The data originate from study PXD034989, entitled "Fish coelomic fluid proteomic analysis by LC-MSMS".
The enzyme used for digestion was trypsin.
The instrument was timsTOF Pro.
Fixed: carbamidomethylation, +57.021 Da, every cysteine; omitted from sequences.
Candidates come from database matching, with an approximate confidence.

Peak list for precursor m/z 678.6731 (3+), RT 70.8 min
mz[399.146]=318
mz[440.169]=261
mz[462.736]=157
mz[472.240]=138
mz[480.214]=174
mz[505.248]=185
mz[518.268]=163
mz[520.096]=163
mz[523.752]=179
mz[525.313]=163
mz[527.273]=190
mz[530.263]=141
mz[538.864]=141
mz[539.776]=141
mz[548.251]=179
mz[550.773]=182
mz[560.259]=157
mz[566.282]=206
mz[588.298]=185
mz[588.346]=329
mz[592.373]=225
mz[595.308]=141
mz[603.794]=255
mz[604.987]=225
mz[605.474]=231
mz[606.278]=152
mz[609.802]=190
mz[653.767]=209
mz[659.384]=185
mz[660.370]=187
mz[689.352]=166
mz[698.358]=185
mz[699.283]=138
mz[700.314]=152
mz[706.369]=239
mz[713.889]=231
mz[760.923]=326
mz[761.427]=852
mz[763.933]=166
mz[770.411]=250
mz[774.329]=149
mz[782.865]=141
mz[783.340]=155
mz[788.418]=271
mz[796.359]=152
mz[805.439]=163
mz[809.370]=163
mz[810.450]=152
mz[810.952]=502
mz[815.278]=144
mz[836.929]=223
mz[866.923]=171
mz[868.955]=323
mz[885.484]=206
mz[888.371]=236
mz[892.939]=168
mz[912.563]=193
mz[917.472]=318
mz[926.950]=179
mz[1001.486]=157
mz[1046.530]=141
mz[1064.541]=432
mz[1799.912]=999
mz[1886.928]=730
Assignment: FSQM[Oxidation]LHPIFEEASNIVR [secure]
Elemental formula: C91H140N24O27S
Calculated mass: 2033.0040 Da
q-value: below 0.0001
Precursor neutral mass: 2032.997 Da
Ion assignments: 588.346 -> y5, 659.384 -> y6, 788.418 -> y7, 917.472 -> y8, 1064.541 -> y9, 706.369 -> y12^2, 1799.912 -> y15, 1886.928 -> y16, 770.411 -> y7-H2O, 1046.530 -> y9-H2O, 550.773 -> b9-NH3^2